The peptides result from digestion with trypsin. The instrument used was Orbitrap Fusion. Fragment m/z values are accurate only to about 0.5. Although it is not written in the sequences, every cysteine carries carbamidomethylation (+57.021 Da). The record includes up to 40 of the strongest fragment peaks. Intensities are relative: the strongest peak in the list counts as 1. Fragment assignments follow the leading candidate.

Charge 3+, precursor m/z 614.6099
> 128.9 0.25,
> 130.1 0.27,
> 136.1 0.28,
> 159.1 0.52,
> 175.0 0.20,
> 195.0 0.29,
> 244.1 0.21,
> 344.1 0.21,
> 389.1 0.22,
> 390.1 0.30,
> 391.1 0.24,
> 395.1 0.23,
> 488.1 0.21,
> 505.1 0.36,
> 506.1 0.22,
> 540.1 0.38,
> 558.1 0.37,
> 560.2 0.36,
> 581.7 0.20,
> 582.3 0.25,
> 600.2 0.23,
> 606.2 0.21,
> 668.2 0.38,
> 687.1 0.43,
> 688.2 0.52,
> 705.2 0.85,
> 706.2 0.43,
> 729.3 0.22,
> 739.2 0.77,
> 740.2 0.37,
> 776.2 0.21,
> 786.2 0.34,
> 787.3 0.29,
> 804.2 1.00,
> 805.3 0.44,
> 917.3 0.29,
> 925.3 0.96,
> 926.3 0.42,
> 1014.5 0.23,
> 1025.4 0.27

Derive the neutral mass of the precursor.
Evaluating 3 × (m/z − 1.00728) gives 1840.808 Da.

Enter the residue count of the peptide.
A total of 14 residues.

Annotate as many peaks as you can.
y3: 390.1
y4: 505.1
y5: 668.2
y6: 739.2
y7: 925.3
b3: 395.1
b4: 558.1
b5: 705.2
b6: 804.2
b7: 917.3
y4-NH3: 488.1
b4-H2O: 540.1
b6-H2O: 786.2
a6: 776.2
imm. Y: 136.1
imm. W: 159.1
b5 M+1: 706.2
y6 M+1: 740.2
b6 M+1: 805.3
y7 M+1: 926.3

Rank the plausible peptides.
#1 EQHYM(+15.99)VIWAYDNEK (0.99)

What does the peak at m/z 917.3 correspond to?
m/z 917.3: b7, the first 7 residues (EQHYMVI), charge 1+.

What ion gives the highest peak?
m/z 804.2 is b6: the first 6 residues (EQHYMV), charge 1+.

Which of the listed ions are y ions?
y3, y4, y5, y6 and y7.